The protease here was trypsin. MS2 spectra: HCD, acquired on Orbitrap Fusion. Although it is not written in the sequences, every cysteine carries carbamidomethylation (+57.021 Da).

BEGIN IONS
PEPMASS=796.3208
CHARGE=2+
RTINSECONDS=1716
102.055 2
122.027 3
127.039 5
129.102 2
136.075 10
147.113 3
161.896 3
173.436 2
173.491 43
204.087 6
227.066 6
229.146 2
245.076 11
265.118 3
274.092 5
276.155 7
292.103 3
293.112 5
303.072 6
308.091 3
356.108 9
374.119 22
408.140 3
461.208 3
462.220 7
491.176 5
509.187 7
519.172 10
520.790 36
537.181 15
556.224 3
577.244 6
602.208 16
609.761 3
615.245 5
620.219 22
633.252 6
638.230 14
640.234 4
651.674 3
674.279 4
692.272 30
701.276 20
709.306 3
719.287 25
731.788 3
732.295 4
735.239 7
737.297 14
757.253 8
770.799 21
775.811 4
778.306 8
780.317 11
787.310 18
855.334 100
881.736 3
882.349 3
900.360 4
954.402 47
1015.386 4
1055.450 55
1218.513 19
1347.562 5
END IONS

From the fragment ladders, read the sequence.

With a charge of 2+, the precursor at m/z 796.3208 amounts to 1590.627 Da as a neutral molecule.

y-ion series, C-terminus onward, starting at 19.018 (water plus a proton):
y1 147.113: +128.095 = K
y2 276.155: +129.042 = E
y ion 462.220: +186.065 = possibly W, or A + D, or E + G (order not shown)
y ion 577.244: +115.024 = D
y ion 692.272: +115.028 = D
y ion 855.334: +163.062 = Y
y ion 954.402: +99.068 = V
y ion 1055.450: +101.048 = T
y ion 1218.513: +163.063 = Y
y ion 1347.562: +129.049 = E
Subtract the last y ion from the whole peptide (MH+): 244.07 = possibly D + E, or M(+15.99) + P (order not shown)

b series, reading in from the N-terminus, initial value a proton (1.007):
b2 245.076: +244.069 = possibly D + E, or M(+15.99) + P (order not shown)
b3 374.119: +129.043 = E
b4 537.181: +163.062 = Y
b5 638.230: +101.049 = T
b6 737.297: +99.067 = V
b7 900.360: +163.063 = Y
b8 1015.386: +115.026 = D

Reading, N- to C-terminus: <244.069>EYTVYDD<186.065>EK (unresolved stretches are given as masses).

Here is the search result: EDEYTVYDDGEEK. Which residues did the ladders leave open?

Gap 244.069 -> ED (244.070)
Gap 186.065 -> GE (186.064)
Its calculated mass is 1590.621 Da, and the precursor gives 1590.627.

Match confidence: 99%
Fragment assignments:
ion	m/z
a1	102.055
y1-H2O	129.102
imm(Y)	136.075
y1	147.113
b2-H2O	227.066
b2	245.076
YT internal	265.118
y2	276.155
EY internal	293.112
b3-H2O	356.108
b3	374.119
DEY internal	408.140
y4	462.220
a4	509.187
b4-H2O	519.172
b4	537.181
y5	577.244
y10++	609.761
b5-H2O	620.219
b5	638.230
y11++	674.279
y6	692.272
a6	709.306
b6-H2O	719.287
y12++	731.788
y12++ M+1	732.295
b6	737.297
parent-H2O++	787.310
y7	855.334
b7-H2O	882.349
b7	900.360
y8	954.402
b8	1015.386
y9	1055.450
y10	1218.513
y11	1347.562